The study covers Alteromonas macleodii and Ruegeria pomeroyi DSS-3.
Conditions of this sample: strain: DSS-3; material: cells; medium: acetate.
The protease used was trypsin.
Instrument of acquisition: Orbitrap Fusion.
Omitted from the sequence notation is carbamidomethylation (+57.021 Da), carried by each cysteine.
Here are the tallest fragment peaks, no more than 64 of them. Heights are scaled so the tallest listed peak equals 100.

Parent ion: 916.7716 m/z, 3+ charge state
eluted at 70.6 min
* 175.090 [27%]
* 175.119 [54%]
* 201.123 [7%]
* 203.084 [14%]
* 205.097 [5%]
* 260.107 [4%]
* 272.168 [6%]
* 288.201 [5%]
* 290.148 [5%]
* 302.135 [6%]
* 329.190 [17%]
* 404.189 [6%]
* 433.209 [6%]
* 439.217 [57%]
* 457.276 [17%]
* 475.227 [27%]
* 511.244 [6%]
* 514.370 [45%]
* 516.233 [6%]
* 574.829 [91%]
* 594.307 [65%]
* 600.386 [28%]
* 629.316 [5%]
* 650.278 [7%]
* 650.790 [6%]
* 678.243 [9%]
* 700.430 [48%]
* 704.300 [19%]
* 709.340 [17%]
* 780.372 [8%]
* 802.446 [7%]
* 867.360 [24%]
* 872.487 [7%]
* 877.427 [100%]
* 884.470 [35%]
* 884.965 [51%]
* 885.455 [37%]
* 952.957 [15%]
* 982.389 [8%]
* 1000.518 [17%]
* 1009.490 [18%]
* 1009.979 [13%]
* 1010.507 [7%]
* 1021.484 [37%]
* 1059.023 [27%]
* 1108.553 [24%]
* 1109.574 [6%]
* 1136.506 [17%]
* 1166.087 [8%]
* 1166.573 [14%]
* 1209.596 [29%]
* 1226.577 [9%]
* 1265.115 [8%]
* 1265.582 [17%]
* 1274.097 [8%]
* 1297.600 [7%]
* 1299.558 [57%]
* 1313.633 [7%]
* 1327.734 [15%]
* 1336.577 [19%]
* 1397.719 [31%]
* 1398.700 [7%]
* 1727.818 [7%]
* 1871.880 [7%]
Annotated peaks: 175.119 y1, 272.168 y2, 329.190 y3, 594.307 y6, 709.340 y7, 780.372 y8, 877.427 y9, 439.217 y9++, 1021.484 y11, 511.244 y11++, 1136.506 y12, 1336.577 y14, 952.957 y19++, 1009.490 y20++, 1059.023 y21++, 1108.553 y22++, 1166.087 y23++, 1209.596 y24++, 203.084 b2, 1000.518 b9, 1313.633 b12, 1727.818 b16, 1871.880 b18, 1265.115 y25-NH3++, 175.090 a2, 201.123 int TV, 260.107 int MQ, 302.135 int SDV
First choice: AMQSDVVLRPDTVAEDGSPADGAHGPR
Confidence: secure, 99%
PTMs: none
Theoretical neutral mass: 2747.2933 Da
Intensity explained: 47%
Bonds covered: 19 of 26
Source protein: Carbon monoxide dehydrogenase large chain (coxL-2, Q5LQT9)
Taxon: Ruegeria pomeroyi